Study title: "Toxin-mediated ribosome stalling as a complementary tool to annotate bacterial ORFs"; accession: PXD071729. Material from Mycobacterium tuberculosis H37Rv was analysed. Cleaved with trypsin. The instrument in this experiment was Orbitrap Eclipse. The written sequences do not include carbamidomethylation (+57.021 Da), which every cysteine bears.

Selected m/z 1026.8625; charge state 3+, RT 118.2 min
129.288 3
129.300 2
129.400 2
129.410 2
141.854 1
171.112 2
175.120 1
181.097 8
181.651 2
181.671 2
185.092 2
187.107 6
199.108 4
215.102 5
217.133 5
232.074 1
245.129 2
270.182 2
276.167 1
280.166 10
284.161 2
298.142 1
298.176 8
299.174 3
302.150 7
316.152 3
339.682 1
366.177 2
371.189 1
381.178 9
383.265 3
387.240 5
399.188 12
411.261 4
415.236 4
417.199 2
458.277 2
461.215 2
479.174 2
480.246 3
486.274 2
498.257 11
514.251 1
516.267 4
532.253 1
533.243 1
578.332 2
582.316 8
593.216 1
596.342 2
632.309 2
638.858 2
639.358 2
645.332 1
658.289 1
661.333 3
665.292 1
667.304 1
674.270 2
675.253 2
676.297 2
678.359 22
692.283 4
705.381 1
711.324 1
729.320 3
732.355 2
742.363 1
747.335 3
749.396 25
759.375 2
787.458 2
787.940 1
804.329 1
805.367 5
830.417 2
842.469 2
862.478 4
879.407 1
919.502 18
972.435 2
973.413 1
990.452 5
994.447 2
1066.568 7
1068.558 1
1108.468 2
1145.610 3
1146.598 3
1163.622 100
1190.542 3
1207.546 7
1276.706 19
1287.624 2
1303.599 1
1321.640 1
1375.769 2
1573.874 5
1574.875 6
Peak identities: 171.112 [int LG], 175.120 [y1], 181.097 [int PT-18], 187.107 [a2], 199.108 [int PT], 215.102 [b2], 217.133 [int PF-28], 232.074 [int CA], 245.129 [int PF], 270.182 [int VLG], 276.167 [y2], 280.166 [int PTV-18], 298.142 [b3-18], 298.176 [int PTV], 299.174 [int LGQ], 302.150 [int PFG], 316.152 [b3], 339.682 [y6(2+)], 399.188 [b4-18], 411.261 [int PTVL], 415.236 [int LPFG], 417.199 [b4], 461.215 [int GW(+3.99)NV], 479.174 [int CAGW(+3.99)], 486.274 [int PFGIA], 498.257 [b5-18], 516.267 [b5], 582.316 [y11(2+)], 638.858 [y12(2+)], 639.358 [y12(2+) 13C], 658.289 [b6-18], 661.333 [y6-17], 676.297 [b6], 678.359 [y6], 729.320 [b7-18], 747.335 [b7], 749.396 [y7], 842.469 [y16-18(2+)], 862.478 [y8], 919.502 [y9], 1066.568 [y10], 1108.468 [b10], 1145.610 [y11-18], 1146.598 [y11-17], 1163.622 [y11], 1207.546 [b11], 1276.706 [y12], 1303.599 [b12-17], 1375.769 [y13], 1573.874 [y15], 1574.875 [y15 13C]
Call: DVTTVCAGW(+3.99)NVLGQPTVLPFGIAPTGFTR (60%)
Neutral mass: 3077.566 Da